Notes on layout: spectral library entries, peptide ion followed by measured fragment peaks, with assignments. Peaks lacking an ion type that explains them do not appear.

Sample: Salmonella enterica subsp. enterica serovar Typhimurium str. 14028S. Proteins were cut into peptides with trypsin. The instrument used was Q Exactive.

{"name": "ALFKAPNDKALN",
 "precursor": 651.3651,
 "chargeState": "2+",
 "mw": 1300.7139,
 "mzs": [120.081, 133.060, 157.134, 185.129, 246.146, 276.171, 455.225, 493.277, 519.790, 526.264, 528.798, 531.330, 585.339, 771.403, 842.437, 970.543, 985.555],
 "intensities": [541, 226, 481, 550, 124, 451, 191, 185, 226, 192, 169, 474, 237, 999, 446, 234, 225],
 "ann": ["imm F", "y1", "a2", "b2", "y2", "FK internal", "PNDK internal", "b9 2+", "b10-H2O 2+", "PNDKA internal", "b10 2+", "b5", "b11 2+", "y7", "y8", "y9", "b9"]}
Estimated probability: 99%